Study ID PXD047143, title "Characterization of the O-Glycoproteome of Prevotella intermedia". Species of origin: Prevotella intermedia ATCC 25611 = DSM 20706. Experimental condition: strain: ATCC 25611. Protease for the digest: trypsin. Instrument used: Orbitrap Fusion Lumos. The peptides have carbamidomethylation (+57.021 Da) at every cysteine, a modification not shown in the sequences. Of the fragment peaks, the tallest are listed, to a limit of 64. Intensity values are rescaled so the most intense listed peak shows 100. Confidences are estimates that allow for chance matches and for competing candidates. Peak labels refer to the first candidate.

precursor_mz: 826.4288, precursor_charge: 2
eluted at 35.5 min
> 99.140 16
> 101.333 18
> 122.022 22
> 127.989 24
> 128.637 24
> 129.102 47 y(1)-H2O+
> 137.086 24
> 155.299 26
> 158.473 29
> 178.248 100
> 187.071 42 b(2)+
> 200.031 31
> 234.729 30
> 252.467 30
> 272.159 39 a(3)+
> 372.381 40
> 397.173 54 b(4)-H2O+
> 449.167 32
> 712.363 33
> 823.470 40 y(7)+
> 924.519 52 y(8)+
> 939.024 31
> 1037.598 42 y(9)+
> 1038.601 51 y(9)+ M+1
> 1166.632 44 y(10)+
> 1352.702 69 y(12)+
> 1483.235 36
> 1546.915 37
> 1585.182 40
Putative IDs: {"EGLDAELTQSGYKIK": "90%"}
Mods: none | Elemental formula: C72H118N18O26 | Calculated mass: 1650.8465 Da | Explained intensity: 43% | Order taken from the database: E1-G2, D4-A5, Q9-K15